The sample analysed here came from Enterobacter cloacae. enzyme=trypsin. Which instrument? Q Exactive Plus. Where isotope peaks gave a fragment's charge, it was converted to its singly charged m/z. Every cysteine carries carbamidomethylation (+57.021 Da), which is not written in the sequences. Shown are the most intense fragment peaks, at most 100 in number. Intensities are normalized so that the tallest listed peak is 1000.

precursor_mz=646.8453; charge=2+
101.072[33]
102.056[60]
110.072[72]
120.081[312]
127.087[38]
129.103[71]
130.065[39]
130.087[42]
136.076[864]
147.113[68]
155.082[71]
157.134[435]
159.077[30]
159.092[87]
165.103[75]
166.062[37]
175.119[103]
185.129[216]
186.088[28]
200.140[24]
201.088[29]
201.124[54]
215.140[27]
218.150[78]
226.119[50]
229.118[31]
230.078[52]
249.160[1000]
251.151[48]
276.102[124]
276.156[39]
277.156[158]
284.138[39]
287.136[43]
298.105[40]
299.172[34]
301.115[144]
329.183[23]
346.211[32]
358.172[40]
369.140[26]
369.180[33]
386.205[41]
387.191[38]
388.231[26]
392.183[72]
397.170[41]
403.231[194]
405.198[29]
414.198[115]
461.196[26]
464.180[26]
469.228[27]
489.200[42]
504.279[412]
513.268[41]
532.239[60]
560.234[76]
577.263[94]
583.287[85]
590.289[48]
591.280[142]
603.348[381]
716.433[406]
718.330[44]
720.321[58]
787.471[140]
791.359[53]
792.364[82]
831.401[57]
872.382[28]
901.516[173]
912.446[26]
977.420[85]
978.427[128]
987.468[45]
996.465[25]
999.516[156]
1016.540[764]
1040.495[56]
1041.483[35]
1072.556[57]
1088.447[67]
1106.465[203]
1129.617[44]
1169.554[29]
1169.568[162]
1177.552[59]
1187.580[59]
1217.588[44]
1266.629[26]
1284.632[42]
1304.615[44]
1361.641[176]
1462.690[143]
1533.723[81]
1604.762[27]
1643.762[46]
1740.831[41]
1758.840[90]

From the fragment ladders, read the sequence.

Precursor at m/z 646.8453 and 2+, hence neutral mass 1291.676 Da.

In the y series, reading runs from the C-terminus and begins at water plus a proton (19.018):
y1 147.113: +128.095 = K
y2 218.150: +71.037 = A
y3 346.211: +128.061 = Q
y4 403.231: +57.020 = G
y5 504.279: +101.048 = T
y6 603.348: +99.069 = V
y7 716.433: +113.085 = L/I
y8 787.471: +71.038 = A
y9 901.516: +114.045 = N
y10 1016.540: +115.024 = D
y11 1129.617: +113.077 = L/I
Subtracting the last y ion from MH+: 163.07 = Y

Reading the b ions from the N-terminus, with a proton (1.007) as the start:
b2 277.156: +276.149 = a gap, perhaps L/I + Y
b3 392.183: +115.027 = D
b5 577.263: +185.080 = a gap, perhaps A + N, or G + Q

The matched peptide reads YIDNALVTGQAK and has a calculated mass of 1291.677 Da. The mass differences alone cannot distinguish L from I.

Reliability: confident
Peak labels:
101.072 immonium Q
129.103 y1-H2O
130.087 y1-NH3
136.076 immonium Y
147.113 y1
157.134 int(AL-CO)
159.077 int(TG)
185.129 int(AL)
186.088 int(NA)
200.140 y2-H2O
201.124 y2-NH3
218.150 y2
229.118 int(ID)
230.078 int(DN)
249.160 a2
277.156 b2
287.136 int(TGQ)
299.172 int(NAL)
301.115 int(DNA)
329.183 y3-NH3
346.211 y3
358.172 int(TGQA)
386.205 y4-NH3
392.183 b3
403.231 y4
414.198 int(IDNA)
489.200 b4-NH3
504.279 y5
560.234 b5-NH3
577.263 b5
603.348 y6
716.433 y7
787.471 y8
901.516 y9
999.516 y10-NH3
1016.540 y10
1129.617 y11